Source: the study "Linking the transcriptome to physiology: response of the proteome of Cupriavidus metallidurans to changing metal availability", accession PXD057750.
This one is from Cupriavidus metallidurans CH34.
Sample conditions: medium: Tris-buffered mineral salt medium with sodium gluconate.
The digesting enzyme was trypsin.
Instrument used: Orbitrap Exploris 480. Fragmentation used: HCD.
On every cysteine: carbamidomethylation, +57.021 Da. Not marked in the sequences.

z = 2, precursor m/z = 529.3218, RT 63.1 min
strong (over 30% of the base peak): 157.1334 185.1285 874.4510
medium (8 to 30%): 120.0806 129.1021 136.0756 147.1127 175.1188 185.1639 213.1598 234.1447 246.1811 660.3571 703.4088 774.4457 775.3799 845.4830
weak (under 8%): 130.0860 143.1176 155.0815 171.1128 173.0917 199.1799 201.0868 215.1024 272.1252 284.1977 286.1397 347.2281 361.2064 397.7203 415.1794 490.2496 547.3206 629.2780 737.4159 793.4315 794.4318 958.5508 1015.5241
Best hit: VLAAGVTSALR
Confidence: 99%
Mods: none
Intensity explained: 21%
Bonds covered: 5 of 10
Protein match: Molybdopterin molybdenumtransferase (moeA, Q1LLY3)
Species: Cupriavidus metallidurans
Observed mass: 1056.629 Da
Residues whose order the peaks leave open: V1-L2, G5-V6, T7-L10
Assigned peaks: y1 175.1188 | y5 547.3206 | y7 703.4088 | y8 774.4457 | y9 845.4830 | b2 213.1598 | b3 284.1977 | a2 185.1639
Further peaks fit a co-eluting peptide: AIVDGLEDVK (2+, m/z 529.79): y1 147.1127 | b2 185.1285 | y2 246.1811 | y3 361.2064 | y4 490.2496 | y6 660.3571 | y7 775.3799 | y8 874.4510